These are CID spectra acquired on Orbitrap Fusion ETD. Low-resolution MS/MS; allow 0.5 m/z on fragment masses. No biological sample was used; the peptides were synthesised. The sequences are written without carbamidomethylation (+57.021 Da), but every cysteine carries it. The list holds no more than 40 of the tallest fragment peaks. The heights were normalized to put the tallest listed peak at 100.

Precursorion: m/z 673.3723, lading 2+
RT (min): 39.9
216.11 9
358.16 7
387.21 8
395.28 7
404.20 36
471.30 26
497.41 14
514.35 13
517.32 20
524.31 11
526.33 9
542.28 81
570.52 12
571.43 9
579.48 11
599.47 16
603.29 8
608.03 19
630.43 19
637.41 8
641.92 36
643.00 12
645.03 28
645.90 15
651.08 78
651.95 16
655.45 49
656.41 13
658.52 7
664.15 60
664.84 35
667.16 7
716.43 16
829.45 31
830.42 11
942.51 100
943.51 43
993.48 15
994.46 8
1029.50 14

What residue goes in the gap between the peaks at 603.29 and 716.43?
The spacing comes out at 113.14. That corresponds to leucine or isoleucine (L/I), residue mass 113.08.

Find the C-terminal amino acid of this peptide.
Leucine or isoleucine, L/I.

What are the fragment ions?
* 404.20 = y4
* 517.32 = y5
* 630.43 = y6
* 216.11 = b2
* 603.29 = b6
* 716.43 = b7
* 829.45 = b8
* 942.51 = b9
* 1029.50 = b10
* 579.48 = b11²⁺
* 608.03 = b12²⁺
* 387.21 = y4-NH3
* 664.15 = parent-H2O²⁺
* 943.51 = b9+i

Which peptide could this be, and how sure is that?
{"KSNEGSLLISQGL": "very high"}

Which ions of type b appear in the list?
b2, b6, b7, b8, b9, b10, b11 and b12.

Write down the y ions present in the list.
y4, y5 and y6.

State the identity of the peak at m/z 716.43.
Ion: b7. m/z: 716.43. Corresponds to the first 7 residues (KSNEGSL), charge 1+.

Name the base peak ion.
m/z 942.51 is assigned as b9, that is, the first 9 residues (KSNEGSLLI), charge 1+.